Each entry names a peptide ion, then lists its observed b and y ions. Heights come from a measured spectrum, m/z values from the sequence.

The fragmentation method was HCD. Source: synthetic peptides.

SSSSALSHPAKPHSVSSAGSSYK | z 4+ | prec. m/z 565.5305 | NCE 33
* 147.113 (19.8) y1
* 175.071 (46.0) b2
* 199.108 (1.9) y3^2
* 310.176 (7.4) y2
* 397.208 (3.7) y3
* 469.241 (2.3) y14^3
* 501.591 (9.3) y15^3
* 541.262 (10.7) y5
* 547.278 (15.5) y16^3
* 576.288 (10.6) y17^3
* 592.627 (6.9) b19^3
* 603.791 (16.2) y12^2
* 612.299 (8.3) y6
* 613.983 (22.2) y18^3
* 637.662 (34.5) y19^3
* 666.673 (52.5) y20^3
* 667.839 (8.4) y13^2
* 695.684 (100.0) y21^3
* 699.331 (9.6) y7
* 703.357 (5.3) y14^2
* 724.694 (25.9) y22^3
* 751.884 (81.3) y15^2
* 786.363 (25.7) y8
* 820.413 (12.1) y16^2
* 863.929 (19.7) y17^2
* 885.431 (11.8) y9
* 888.437 (3.2) b19^2
* 920.471 (5.9) y18^2
* 955.990 (4.2) y19^2
* 972.463 (16.6) y10
* 1109.522 (4.6) y11
* 1206.575 (12.1) y12

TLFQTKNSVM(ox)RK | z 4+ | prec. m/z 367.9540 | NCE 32
* 147.113 (47.5) y1
* 215.139 (27.9) b2
* 275.163 (3.9) y4^2
* 303.214 (21.6) y2
* 318.679 (9.4) y5^2
* 375.700 (19.4) y6^2
* 418.892 (6.5) y10^3
* 439.747 (29.1) y7^2
* 450.249 (79.8) y3
* 490.266 (81.5) b4
* 490.271 (81.5) y8^2
* 549.318 (26.6) y4
* 554.301 (24.1) y9^2
* 627.835 (23.6) y10^2
* 636.350 (61.1) y5
* 750.393 (100.0) y6
* 878.488 (20.0) y7
* 979.535 (10.1) y8

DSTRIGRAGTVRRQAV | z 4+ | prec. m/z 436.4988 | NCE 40
* 118.086 (53.5) y1
* 189.123 (19.0) y2
* 203.066 (32.7) b2
* 230.611 (3.3) b4^2
* 296.179 (4.5) y8^3
* 315.196 (11.2) y5^2
* 364.730 (10.9) y6^2
* 371.892 (11.2) y10^3
* 390.899 (49.9) y11^3
* 393.714 (41.6) b7^2
* 428.593 (63.8) y12^3
* 443.764 (42.7) y8^2
* 457.744 (10.9) b9^2
* 460.215 (22.7) b4
* 473.283 (26.0) y4
* 476.271 (100.0) b13^3
* 479.283 (98.1) y9^2
* 508.268 (39.4) b10^2
* 518.957 (7.7) b14^3
* 542.636 (8.2) b15^3
* 557.802 (10.5) b11^2
* 635.852 (8.4) b12^2

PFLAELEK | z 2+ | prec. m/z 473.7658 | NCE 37
* 147.113 (74.3) y1
* 245.128 (100.0) b2
* 276.155 (42.6) y2
* 358.213 (25.3) b3
* 389.239 (50.0) y3
* 429.250 (11.1) b4
* 518.282 (28.4) y4
* 558.292 (17.8) b5
* 589.319 (61.3) y5
* 702.403 (72.9) y6
* 849.472 (69.4) y7